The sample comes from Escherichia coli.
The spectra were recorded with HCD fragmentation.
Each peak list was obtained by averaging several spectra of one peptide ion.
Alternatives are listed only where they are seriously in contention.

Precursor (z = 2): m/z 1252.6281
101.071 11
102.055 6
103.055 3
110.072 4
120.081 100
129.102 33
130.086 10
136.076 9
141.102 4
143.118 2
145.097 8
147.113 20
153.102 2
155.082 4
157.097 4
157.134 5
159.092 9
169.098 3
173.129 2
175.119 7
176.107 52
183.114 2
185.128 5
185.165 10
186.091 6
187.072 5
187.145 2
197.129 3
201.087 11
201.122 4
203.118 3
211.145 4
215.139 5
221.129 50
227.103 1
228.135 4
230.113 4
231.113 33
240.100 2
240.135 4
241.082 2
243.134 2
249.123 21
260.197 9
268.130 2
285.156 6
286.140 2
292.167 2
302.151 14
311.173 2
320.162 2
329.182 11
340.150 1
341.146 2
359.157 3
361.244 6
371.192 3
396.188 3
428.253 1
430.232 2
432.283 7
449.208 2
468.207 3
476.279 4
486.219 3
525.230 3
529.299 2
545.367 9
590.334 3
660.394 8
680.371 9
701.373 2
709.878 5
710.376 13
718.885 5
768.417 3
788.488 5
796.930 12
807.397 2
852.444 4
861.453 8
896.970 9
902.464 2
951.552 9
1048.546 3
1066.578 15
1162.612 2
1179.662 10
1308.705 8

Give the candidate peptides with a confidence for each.
FC[Carbamidomethyl]RFTAEGVQEIDYKDIATLK
ID confidence: confident
Next best: none close

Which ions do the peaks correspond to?
120.081 -> immonium F, 221.129 -> int. FT-CO, 129.102 -> y1-H2O, 231.113 -> int. FT-H2O, 249.123 -> int. FT, 147.113 -> y1, 1066.578 -> y9, 302.151 -> int. FTA-H2O, 710.376 -> y12-NH3^2, 796.930 -> y14^2, 201.087 -> int. AE, 101.071 -> immonium Q, 130.086 -> y1-NH3, 1179.662 -> y10, 136.076 -> immonium Y, 896.970 -> y16^2, 260.197 -> y2, 951.552 -> y8, 545.367 -> y5, 861.453 -> y15^2, 1308.705 -> y11, 660.394 -> y6, 432.283 -> y4, 361.244 -> y3, 285.156 -> int. GVQ, 102.055 -> immonium E, 718.885 -> y12^2, 788.488 -> y7, 709.878 -> y12-H2O^2, 185.128 -> int. IA, 157.134 -> int. IA-CO, 215.139 -> int. TL, 187.072 -> int. EG, 157.097 -> int. GV, 228.135 -> int. VQ, 852.444 -> y15-H2O^2, 768.417 -> y13^2, 197.129 -> int. TL-H2O, 359.157 -> int. TAEG, 486.219 -> int. QEID, 371.192 -> int. QEI, 590.334 -> y10^2, 187.145 -> int. TL-CO, 268.130 -> int. EGV-H2O, 243.134 -> int. EI, 286.140 -> int. EGV, 320.162 -> int. FTA, 449.208 -> int. FTAE, 292.167 -> int. YK, 428.253 -> int. KDIA